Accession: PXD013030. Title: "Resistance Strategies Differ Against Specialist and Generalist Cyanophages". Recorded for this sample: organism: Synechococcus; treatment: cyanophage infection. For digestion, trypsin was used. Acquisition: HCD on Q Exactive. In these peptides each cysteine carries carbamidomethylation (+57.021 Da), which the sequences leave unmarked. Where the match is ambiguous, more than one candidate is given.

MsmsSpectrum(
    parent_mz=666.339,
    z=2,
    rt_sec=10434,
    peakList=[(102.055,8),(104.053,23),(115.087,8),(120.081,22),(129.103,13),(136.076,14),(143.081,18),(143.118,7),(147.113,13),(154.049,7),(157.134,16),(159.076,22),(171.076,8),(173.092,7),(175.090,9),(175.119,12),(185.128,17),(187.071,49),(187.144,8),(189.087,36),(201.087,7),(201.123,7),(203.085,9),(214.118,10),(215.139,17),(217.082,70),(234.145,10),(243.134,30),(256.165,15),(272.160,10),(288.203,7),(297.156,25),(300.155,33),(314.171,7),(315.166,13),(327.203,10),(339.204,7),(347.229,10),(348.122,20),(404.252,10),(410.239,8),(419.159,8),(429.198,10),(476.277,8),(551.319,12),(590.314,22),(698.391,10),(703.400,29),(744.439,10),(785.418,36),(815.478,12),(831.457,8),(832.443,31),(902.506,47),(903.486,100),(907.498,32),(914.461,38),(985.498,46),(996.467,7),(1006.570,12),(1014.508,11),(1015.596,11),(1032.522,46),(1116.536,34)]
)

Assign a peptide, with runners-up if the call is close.
- DALEAEINELSK [very strong]

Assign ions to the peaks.
y1 at 147.11; y2 at 234.15; y3 at 347.23; y4 at 476.28; y5 at 590.31; y6 at 703.40; y7 at 832.44; y8 at 903.49; y9 at 1032.52; b2 at 187.07; b3 at 300.16; b4 at 429.20; y1-H2O at 129.10; y9-H2O at 1014.51; a2 at 159.08; a3 at 272.16; ALE internal at 314.17; imm(E) at 102.06
Another precursor seems to contribute: AAATISANASAIIR (2+), giving b2 at 143.08; y1 at 175.12; b3 at 214.12; y2 at 288.20; b4 at 315.17; y7 at 744.44; y8 at 815.48; y9 at 902.51; y10 at 1015.60